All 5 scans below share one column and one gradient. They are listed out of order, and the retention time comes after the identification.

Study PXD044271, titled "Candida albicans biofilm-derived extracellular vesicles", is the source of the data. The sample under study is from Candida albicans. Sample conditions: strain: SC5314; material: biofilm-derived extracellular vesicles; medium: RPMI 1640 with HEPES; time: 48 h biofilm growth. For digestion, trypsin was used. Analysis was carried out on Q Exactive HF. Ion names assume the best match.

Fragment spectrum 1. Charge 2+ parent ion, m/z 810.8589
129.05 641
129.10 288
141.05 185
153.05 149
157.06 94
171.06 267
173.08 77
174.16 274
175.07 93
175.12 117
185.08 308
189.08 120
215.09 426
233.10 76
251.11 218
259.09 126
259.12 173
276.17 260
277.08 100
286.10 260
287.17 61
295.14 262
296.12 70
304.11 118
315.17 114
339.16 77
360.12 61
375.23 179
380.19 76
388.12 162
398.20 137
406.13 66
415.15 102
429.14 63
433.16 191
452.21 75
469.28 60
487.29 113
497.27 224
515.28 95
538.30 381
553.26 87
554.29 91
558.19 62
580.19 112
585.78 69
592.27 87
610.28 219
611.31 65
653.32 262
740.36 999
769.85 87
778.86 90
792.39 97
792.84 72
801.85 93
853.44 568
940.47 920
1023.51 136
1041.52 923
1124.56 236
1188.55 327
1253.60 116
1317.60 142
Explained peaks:
ion	m/z
y1+ +R	175.12
y2+ +T	276.17
y3+ +V	375.23
y4+ +Y	538.30
y5+ +D	653.32
y6+ +S	740.36
y7+ +L	853.44
y8+ +S	940.47
y9+ +T	1041.52
y10+ +M[+15.9949]	1188.55
y11+ +E	1317.60
b2+ +SS	175.07
b3+ +E	304.11
b4+ +E	433.16
b5+ +M[+15.9949]	580.19
y9-H2O+	1023.51
y10-CH4SO+	1124.56
y10-H2O++	585.78
y11-CH4SO+	1253.60
b2-H2O+	157.06
b3-H2O+	286.10
b4-H2O+	415.15
p-CH4SO++	778.86
p-H2O++	801.85
internal EE	259.09
internal EM[+15.9949]	277.08
internal EEM[+15.9949]-H2O	388.12
internal EEM[+15.9949]	406.13
Top hit: SSEEM[+15.9949]TSLSDYVTR - 99%
RT: 48.5 min

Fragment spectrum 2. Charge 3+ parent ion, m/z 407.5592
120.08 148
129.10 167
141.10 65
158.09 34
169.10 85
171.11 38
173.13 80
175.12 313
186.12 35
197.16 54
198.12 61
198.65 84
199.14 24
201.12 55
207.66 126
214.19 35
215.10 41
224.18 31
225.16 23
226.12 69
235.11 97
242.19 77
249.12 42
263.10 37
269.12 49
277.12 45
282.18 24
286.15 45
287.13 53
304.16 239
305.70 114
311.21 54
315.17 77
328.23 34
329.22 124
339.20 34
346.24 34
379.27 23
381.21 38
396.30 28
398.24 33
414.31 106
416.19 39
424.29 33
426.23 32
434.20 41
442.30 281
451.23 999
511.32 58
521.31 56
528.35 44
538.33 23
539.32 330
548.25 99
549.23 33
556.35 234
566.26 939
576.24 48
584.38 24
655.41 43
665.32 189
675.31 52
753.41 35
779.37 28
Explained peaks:
ion	m/z
y1+ +R	175.12
y2+ +E	304.16
y3+ +F	451.23
y3++	226.12
y4+ +D	566.26
y5+ +V	665.32
y6+ +N	779.37
b2+ +KI	242.19
b3+ +S	329.22
b4+ +I	442.30
b5+ +N	556.35
b6+ +V	655.41
y1-NH3+	158.09
y2-H2O+	286.15
y2-NH3+	287.13
y3-NH3+	434.20
y4-H2O+	548.25
y4-NH3+	549.23
b2-H2O+	224.18
b2-NH3+	225.16
b3-H2O+	311.21
b4-H2O+	424.29
b5-H2O+	538.33
b5-NH3+	539.32
b7-NH3+	753.41
a2+	214.19
a4+	414.31
a5+	528.35
internal IS-CO	173.13
internal IS	201.12
internal VD	215.10
internal DF-CO	235.11
internal FE-CO	249.12
internal DF	263.10
internal FE	277.12
internal SIN	315.17
imm. F	120.08
Top hit: KISINVDFER - 99%
RT: 46.5 min

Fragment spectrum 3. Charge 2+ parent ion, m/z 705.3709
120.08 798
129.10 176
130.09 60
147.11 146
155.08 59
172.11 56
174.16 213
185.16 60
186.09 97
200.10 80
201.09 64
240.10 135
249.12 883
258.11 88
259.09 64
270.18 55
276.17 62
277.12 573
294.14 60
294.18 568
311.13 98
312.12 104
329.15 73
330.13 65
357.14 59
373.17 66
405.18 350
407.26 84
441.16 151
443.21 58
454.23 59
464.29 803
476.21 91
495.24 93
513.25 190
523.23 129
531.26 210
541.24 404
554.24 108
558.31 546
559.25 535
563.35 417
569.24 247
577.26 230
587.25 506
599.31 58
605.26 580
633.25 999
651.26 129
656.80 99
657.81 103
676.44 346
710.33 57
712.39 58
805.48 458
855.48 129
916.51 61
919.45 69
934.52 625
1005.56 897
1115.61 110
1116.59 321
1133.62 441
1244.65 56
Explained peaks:
ion	m/z
y1+ +K	147.11
y2+ +F	294.18
y3+ +I	407.26
y4+ +G	464.29
y5+ +V	563.35
y6+ +L	676.44
y7+ +E	805.48
y8+ +E	934.52
y9+ +A	1005.56
y10+ +Q	1133.62
b2+ +FE	277.12
b3+ +Q	405.18
b4+ +A	476.21
b5+ +E	605.26
y1-H2O+	129.10
y1-NH3+	130.09
y2-H2O+	276.17
y8-H2O+	916.51
y10-H2O+	1115.61
y10-NH3+	1116.59
y10-H2O++	558.31
y11-H2O+	1244.65
b5-H2O+	587.25
a2+	249.12
a5+	577.26
internal QA-CO	172.11
internal QA	200.10
internal AE	201.09
internal EQ-H2O	240.10
internal EQ	258.11
internal EE	259.09
internal LVG	270.18
internal EQA-H2O	311.13
internal AEE-H2O	312.12
internal EQA	329.15
internal AEE	330.13
internal AEEL	443.21
imm. F	120.08
Top hit: FEQAEELVGIFK - 99%
RT: 68.5 min

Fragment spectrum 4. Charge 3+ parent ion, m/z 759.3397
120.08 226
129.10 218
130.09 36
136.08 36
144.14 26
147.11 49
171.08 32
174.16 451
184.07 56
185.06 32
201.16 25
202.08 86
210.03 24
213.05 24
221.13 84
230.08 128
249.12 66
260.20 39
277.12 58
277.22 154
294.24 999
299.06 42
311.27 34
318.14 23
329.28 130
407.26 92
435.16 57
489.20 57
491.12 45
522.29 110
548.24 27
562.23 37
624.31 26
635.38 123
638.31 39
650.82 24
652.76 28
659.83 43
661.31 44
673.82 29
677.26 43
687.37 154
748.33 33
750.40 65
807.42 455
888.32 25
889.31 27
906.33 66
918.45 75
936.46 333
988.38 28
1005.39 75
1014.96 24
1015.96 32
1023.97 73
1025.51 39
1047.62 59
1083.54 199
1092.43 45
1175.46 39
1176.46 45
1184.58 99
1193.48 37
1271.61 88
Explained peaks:
ion	m/z
y1+ +K	147.11
y2+ +L	260.20
y3+ +F	407.26
y4+ +D	522.29
y5+ +L	635.38
y6+ +D	750.40
y7+ +G	807.42
y8+ +E	936.46
y9+ +F	1083.54
y10+ +T	1184.58
y11+ +S	1271.61
y18++	1023.97
b2+ +ND	230.08
b8+	906.33
b9+ +V	1005.39
b10+ +S	1092.43
b11+ +T	1193.48
y1-H2O+	129.10
y1-NH3+	130.09
y8-H2O+	918.45
y18-H2O++	1014.96
b2-NH3+	213.05
b8-H2O+	888.32
b8-NH3+	889.31
b11-H2O+	1175.46
a2+	202.08
internal TF-CO	221.13
internal TF	249.12
internal FE	277.12
imm. F	120.08
b11-H2O+ 13C	1176.46
Top hit: NDDGTC[+57.0215]KDVSTFEGDLDFLK - 99%
RT: 70.2 min

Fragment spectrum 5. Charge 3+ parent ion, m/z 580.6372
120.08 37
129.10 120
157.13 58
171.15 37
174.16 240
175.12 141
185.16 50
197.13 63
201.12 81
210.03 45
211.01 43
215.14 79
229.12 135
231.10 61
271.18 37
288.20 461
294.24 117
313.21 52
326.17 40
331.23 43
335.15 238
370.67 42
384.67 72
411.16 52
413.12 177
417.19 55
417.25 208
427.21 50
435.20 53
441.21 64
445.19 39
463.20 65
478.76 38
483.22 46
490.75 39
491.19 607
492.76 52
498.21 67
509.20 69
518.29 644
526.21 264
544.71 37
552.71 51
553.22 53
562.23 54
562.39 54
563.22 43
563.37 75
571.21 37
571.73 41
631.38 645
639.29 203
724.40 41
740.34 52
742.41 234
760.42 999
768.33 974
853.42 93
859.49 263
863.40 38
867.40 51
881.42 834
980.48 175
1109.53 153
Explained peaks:
ion	m/z
y1+ +R	175.12
y2+ +I	288.20
y3+ +E	417.25
y4+ +T	518.29
y5+ +L	631.38
y6+ +E	760.42
y7+ +V	859.49
b3+ +C[+57.0215]DH	413.12
b4+ +I	526.21
b5+ +L	639.29
b6+ +E	768.33
b6++	384.67
b7+ +I	881.42
b7++	441.21
b8+ +V	980.48
b8++	490.75
b9+ +E	1109.53
y2-NH3+	271.18
y6-H2O+	742.41
b7-H2O+	863.40
a4+	498.21
a6+	740.34
a7+	853.42
internal LT-H2O	197.13
internal VE-CO	201.12
internal LT	215.14
internal VE	229.12
internal TE	231.10
Top hit: C[+57.0215]DHILEIVELTEIR - 99%
RT: 69.8 min